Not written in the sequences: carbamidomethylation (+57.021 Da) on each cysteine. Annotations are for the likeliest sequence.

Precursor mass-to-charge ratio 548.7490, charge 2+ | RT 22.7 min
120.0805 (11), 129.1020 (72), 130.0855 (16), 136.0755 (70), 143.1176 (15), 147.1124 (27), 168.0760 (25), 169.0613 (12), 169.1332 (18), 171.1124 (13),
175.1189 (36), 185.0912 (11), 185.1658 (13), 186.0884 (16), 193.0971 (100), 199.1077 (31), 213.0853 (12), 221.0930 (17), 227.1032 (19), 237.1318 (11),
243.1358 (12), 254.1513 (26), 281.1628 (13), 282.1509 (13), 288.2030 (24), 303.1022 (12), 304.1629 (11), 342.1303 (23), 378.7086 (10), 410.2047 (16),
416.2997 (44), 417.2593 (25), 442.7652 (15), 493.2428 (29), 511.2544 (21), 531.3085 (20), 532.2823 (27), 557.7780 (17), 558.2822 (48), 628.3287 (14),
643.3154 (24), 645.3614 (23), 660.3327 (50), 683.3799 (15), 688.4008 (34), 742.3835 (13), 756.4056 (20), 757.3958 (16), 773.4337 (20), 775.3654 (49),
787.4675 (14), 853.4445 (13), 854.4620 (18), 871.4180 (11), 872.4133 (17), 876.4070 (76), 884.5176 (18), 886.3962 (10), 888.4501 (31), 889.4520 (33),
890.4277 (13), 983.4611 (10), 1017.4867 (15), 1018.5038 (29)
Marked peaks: 175.1189 = y1+ +R | 304.1629 = y2+ +E | 532.2823 = y4+ +DL | 660.3327 = y5+ +Q | 775.3654 = y6+ +D | 876.4070 = y7+ +T | 221.0930 = b2+ +GY | 643.3154 = y5-NH3+ | 193.0971 = a2+ | 136.0755 = Y immonium
Sequences that fit:
#1 GYTDQDLER, very strong, 99%
Molecular formula: C45H69N13O19; Monoisotopic mass: 1095.4833 Da; Source protein: ATP-binding cassette sub-family D member 2 (Abcd2, Q61285); Taxon: Mus musculus; Measured neutral mass: 1095.483 Da; Stretches of unproven order: G1-Y2, D6-L7

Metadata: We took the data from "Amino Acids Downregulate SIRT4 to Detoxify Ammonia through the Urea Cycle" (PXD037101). The sample was sourced from Mus musculus. Sample conditions: material: liver; extract: carbamyl-lysine peptide immunoenrichment. Proteins were subjected to digestion with trypsin. Spectra from Orbitrap Fusion Lumos, fragmentation method HCD.